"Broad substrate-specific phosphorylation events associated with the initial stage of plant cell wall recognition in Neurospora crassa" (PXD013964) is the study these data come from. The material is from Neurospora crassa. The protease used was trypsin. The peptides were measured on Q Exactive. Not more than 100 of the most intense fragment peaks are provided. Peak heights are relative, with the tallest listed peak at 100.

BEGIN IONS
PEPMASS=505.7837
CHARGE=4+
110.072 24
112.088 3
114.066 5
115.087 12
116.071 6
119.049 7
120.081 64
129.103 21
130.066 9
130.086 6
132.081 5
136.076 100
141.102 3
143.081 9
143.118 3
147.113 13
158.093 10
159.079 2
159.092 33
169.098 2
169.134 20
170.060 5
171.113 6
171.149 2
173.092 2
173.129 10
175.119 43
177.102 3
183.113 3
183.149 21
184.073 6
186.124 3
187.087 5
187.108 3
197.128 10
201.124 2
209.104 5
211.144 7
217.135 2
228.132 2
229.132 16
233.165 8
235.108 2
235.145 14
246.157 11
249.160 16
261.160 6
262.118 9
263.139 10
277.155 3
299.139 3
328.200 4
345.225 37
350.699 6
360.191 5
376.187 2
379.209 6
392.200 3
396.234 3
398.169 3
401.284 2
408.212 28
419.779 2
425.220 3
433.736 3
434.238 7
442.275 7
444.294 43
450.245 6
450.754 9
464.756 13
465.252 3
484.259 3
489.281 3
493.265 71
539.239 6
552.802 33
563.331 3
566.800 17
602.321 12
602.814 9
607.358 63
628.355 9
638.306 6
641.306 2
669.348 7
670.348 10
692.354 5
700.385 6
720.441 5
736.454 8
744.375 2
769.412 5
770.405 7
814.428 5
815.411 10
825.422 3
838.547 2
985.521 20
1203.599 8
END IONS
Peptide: AAVHALHDLGFAPIYVVAR [confident]
Modifications: none; Chemical formula: C95H146N26O23; Precursor error: +0.1 ppm; Source protein: Pentafunctional AROM polypeptide (aro-1, Q8X071); Protein positions: 1415-1433; Species: Neurospora crassa; Measured neutral mass: 2019.106 Da; Residues whose order the peaks leave open: V3-H4
Ion assignments: 175.119 -> y_1 | 246.157 -> y_2 | 345.225 -> y_3 | 444.294 -> y_4 | 607.358 -> y_5 | 720.441 -> y_6 | 143.081 -> b_2 | 379.209 -> b_4 | 450.245 -> b_5 | 563.331 -> b_6 | 700.385 -> b_7 | 350.699 -> b_7^2 | 815.411 -> b_8 | 408.212 -> b_8^2 | 464.756 -> b_9^2 | 985.521 -> b_10 | 493.265 -> b_10^2 | 566.800 -> b_11^2 | 602.321 -> b_12^2 | 158.093 -> y_1-NH3 | 229.132 -> y_2-NH3 | 328.200 -> y_3-NH3 | 484.259 -> b_10-H2O^2 | 115.087 -> a_2 | 141.102 -> int AP-CO | 143.118 -> int AV-CO | 169.098 -> int AP | 171.113 -> int AV | 183.149 -> int PI-CO | 209.104 -> int HA | 211.144 -> int PI | 235.145 -> int YV-CO | 249.160 -> int IY-CO | 263.139 -> int YV | 277.155 -> int IY | 110.072 -> immonium H | 112.088 -> immonium R-NH3 | 120.081 -> immonium F | 136.076 -> immonium Y